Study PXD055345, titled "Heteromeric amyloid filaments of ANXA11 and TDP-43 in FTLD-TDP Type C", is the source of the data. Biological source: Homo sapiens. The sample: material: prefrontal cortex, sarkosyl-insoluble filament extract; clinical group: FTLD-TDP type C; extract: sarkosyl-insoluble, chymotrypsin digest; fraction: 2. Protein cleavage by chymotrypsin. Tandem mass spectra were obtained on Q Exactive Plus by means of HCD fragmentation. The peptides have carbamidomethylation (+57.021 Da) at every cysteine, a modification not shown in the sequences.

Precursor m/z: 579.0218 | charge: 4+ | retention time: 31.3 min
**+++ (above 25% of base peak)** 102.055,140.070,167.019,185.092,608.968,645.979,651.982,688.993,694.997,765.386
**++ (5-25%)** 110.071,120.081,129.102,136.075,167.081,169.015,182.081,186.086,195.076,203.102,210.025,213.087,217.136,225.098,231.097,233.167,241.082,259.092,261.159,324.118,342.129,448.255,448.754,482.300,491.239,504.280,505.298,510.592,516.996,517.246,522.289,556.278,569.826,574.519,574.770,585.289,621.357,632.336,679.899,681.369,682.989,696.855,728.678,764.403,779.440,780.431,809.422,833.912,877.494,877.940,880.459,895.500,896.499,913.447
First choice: ETEEASHHEACVRLRPQTY, probability 99%
Molecular formula: C96H149N31O34S; Calculated monoisotopic mass: 2312.0604 Da; Error: -1.0 ppm; Cleavages seen: 10 of 18; Protein match: Septin-8 (SEPTIN8, Q92599); Measured neutral mass: 2312.058 Da
Peak assignments:
a1 102.055
H immonium 110.071
Y immonium 136.075
y1 182.081
a2 203.102
b2-H2O 213.087
b2 231.097
b3-H2O 342.129
y12+++ 510.592
y13+++ 556.278
prec-H2O++++ 574.519
prec-NH3++++ 574.770
y14+++ 585.289
y15+++ 608.968
y10++ 632.336
y16+++ 651.982
y17+++ 694.997
y11++ 696.855
y18+++ 728.678
y12++ 765.386
y13++ 833.912